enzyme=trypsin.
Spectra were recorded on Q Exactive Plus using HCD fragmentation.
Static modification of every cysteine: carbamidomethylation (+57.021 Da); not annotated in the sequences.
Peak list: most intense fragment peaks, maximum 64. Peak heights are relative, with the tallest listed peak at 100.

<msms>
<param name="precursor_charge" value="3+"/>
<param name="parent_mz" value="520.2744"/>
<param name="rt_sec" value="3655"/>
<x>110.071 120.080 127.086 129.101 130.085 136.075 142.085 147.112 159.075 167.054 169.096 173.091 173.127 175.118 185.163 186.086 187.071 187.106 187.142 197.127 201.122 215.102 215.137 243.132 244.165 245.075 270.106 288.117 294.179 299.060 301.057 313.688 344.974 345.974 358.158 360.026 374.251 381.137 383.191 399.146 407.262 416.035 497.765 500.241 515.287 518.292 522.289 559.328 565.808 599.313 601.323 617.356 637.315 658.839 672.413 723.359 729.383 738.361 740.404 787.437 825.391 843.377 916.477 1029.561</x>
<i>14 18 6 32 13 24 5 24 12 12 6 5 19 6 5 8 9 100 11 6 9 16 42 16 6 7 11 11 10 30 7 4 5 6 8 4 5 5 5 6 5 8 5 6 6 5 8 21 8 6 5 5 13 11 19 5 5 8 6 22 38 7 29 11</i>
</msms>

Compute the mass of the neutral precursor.
Taking the proton mass 1.00728 off the m/z and then multiplying by 3 gives 1557.801 Da.

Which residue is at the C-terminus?
K = lysine.

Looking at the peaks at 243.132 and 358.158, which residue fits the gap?
Delta = 115.026; match: asparagine (N) with deamidation (residue mass 115.027).

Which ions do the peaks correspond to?
147.11 y1; 374.25 y3; 559.33 y5; 672.41 y6; 787.44 y7; 916.48 y8; 1029.56 y9; 515.29 y9^2; 565.81 y10^2; 601.32 y11^2; 658.84 y12^2; 723.36 y13^2; 243.13 b2; 358.16 b3; 129.10 y1-H2O; 130.09 y1-NH3; 215.14 a2; 270.11 int. N(deam)AT-H2O; 288.12 int. N(deam)AT

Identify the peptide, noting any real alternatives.
LEN(deam)ATLEDLGQARK, confident, 99%

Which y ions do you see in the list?
y1, y3, y5, y6, y7, y8, y9, y10, y11, y12 and y13.

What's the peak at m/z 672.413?
m/z 672.413 represents y6, namely the last 6 residues (LGQARK), charge 1+.

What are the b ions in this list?
b2 and b3.